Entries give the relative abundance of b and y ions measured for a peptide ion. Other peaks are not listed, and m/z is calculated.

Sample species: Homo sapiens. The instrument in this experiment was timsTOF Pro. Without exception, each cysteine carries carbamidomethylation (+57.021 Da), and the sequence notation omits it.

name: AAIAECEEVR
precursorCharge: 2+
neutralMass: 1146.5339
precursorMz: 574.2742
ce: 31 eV
256.166,100.0 = b3
274.187,22.2 = y2
403.230,11.6 = y3
532.273,34.3 = y4
692.303,93.1 = y5
821.346,63.4 = y6
892.383,45.8 = y7
1005.467,10.7 = y8
1076.504,18.1 = y9
$$$$

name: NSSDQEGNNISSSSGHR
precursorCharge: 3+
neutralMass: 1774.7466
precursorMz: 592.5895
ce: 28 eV
312.178,33.3 = y2
404.141,21.8 = b4
415.709,16.0 = y8 2+
456.231,13.8 = y4
532.200,32.4 = b5
543.263,33.3 = y5
558.263,44.9 = y11 2+
622.784,34.2 = y12 2+
630.295,76.9 = y6
661.242,23.1 = b6
686.814,39.6 = y13 2+
717.327,100.0 = y7
718.264,33.8 = b7
744.327,44.0 = y14 2+
787.843,35.5 = y15 2+
830.411,28.4 = y8
832.307,25.8 = b8
944.454,10.2 = y9
946.350,28.4 = b9
1058.497,13.8 = y10
1115.519,15.1 = y11
1244.561,28.0 = y12
$$$$

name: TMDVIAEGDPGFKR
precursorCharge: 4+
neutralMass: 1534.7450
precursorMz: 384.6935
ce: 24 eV
225.645,100.0 = y3 2+
303.214,68.8 = y2
360.195,62.4 = y6 2+
450.282,22.9 = y3
631.312,80.7 = b6
652.336,58.7 = y12 2+
$$$$

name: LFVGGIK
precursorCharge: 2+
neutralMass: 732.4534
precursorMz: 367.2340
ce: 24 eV
260.197,57.4 = y2
317.218,54.1 = y3
374.240,60.2 = y4
473.308,100.0 = y5
474.271,44.6 = b5
620.377,68.9 = y6
$$$$

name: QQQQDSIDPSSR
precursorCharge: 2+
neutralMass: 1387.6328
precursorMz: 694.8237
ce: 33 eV
446.236,100.0 = y4
561.263,48.5 = y5
761.379,49.1 = y7
828.385,55.7 = b7
943.412,27.0 = b8
1004.464,19.2 = y9
1132.523,29.9 = y10
$$$$

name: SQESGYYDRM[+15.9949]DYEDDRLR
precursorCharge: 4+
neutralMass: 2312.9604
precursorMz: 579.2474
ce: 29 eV
216.098,40.4 = b2
222.656,62.1 = y3 2+
280.169,57.6 = y4 2+
288.203,52.5 = y2
337.683,73.7 = y5 2+
345.140,59.1 = b3
444.304,32.8 = y3
483.736,100.0 = y7 2+
489.194,38.9 = b5
541.249,51.5 = y8 2+
559.331,38.9 = y4
614.767,39.4 = y9 2+
652.257,20.2 = b6
674.358,29.3 = y5
692.817,36.4 = y10 2+
1070.432,23.7 = b17 2+
1233.484,38.9 = b10
$$$$

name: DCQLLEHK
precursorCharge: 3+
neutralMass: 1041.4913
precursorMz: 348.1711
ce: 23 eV
284.172,76.1 = y2
413.214,100.0 = y3
526.298,41.0 = y4
639.382,60.4 = y5
$$$$

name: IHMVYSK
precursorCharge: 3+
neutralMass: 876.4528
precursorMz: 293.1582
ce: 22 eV
251.150,70.9 = b2
366.181,24.5 = b6 2+
382.191,53.6 = b3
397.208,100.0 = y3
481.259,51.8 = b4
$$$$

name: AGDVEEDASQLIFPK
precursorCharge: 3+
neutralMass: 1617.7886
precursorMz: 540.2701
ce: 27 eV
244.093,37.4 = b3
244.166,52.2 = y2
343.161,14.3 = b4
373.234,17.0 = y6 2+
391.234,89.1 = y3
452.269,39.1 = y8 2+
472.204,28.7 = b5
504.318,100.0 = y4
601.246,25.2 = b6
617.402,64.4 = y5
638.825,14.8 = y11 2+
716.273,63.0 = b7
745.461,40.9 = y6
787.310,43.0 = b8
832.493,25.2 = y7
874.342,27.8 = b9
903.530,29.1 = y8
1002.401,23.5 = b10
1018.557,10.9 = y9
$$$$

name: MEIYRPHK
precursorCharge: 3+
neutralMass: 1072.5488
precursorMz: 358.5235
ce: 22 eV
284.172,54.5 = y2
350.698,100.0 = y5 2+
381.224,47.9 = y3
407.240,25.1 = y6 2+
471.761,51.7 = y7 2+
537.326,44.6 = y4
700.389,33.6 = y5
813.473,32.2 = y6
$$$$

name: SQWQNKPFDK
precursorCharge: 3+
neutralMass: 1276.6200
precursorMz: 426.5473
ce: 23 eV
205.108,6.9 = y3 2+
262.140,76.3 = y2
438.732,85.5 = y7 2+
506.261,100.0 = y4
530.236,57.3 = b4
531.772,67.2 = y8 2+
634.356,55.0 = y5
748.399,32.8 = y6
869.426,65.6 = b7
876.457,42.0 = y7
$$$$

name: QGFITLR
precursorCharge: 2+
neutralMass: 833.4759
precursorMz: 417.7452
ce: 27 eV
288.203,31.6 = y2
389.251,100.0 = y3
502.335,45.6 = y4
649.403,38.0 = y5
706.425,41.4 = y6
$$$$